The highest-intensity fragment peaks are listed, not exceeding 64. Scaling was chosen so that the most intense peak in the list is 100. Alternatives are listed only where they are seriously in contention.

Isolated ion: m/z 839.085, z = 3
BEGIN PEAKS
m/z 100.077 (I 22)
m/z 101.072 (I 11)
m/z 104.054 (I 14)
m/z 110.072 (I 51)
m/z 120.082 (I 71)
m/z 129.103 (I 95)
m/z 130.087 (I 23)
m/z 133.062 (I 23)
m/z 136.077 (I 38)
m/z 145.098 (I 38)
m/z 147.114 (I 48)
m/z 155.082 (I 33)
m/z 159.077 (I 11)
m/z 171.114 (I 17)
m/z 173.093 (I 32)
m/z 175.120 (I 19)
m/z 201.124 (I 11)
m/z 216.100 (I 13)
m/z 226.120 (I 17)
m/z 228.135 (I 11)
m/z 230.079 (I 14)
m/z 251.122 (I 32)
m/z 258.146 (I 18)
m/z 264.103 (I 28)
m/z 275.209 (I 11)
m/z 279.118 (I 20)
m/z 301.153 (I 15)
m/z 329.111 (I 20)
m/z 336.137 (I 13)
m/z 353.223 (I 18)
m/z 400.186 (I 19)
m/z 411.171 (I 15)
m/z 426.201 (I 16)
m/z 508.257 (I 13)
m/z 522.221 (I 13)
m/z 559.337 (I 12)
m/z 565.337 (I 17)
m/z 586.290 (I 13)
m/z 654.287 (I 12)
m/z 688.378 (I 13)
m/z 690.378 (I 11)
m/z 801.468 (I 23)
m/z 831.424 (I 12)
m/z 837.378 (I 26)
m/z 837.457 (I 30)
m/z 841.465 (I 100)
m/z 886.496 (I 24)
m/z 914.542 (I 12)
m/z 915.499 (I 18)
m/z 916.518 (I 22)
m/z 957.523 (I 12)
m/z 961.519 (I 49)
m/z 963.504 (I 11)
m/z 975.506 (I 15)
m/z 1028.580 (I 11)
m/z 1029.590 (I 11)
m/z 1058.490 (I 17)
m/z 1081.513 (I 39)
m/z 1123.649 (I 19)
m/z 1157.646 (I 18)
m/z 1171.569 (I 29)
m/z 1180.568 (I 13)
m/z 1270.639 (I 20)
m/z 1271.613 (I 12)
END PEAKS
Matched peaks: 101.07 -> Imm-Q, 110.07 -> Imm-H, 120.08 -> Imm-F, 129.10 -> y1-H2O, 130.09 -> y1-NH3, 145.10 -> a2, 147.11 -> y1, 155.08 -> b2-H2O, 173.09 -> b2, 226.12 -> b3-H2O, 228.14 -> LGG internal, 275.21 -> y2, 301.15 -> b4, 559.34 -> y4, 654.29 -> b7, 688.38 -> y5, 801.47 -> y6, 914.54 -> y7, 1028.58 -> y8, 1029.59 -> y8 M+1
Interpretation: ATAGDTHLGGQDFDTNLLEHFKK 0.90
PTMs: none | Chemical formula: C110H167N31O37 | Calculated mass: 2514.2139 Da | Share of listed intensity explained: 37% | Cleavages seen: 10 of 22 | Precursor neutral mass: 2514.233 Da

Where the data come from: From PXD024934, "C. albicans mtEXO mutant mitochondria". The sample was prepared from Candida albicans. Sample conditions: material: isolated mitochondria; extract: FASP trypsin digest. The protein sample was treated with trypsin for digestion. Spectra from LTQ Orbitrap Elite, fragmentation method HCD.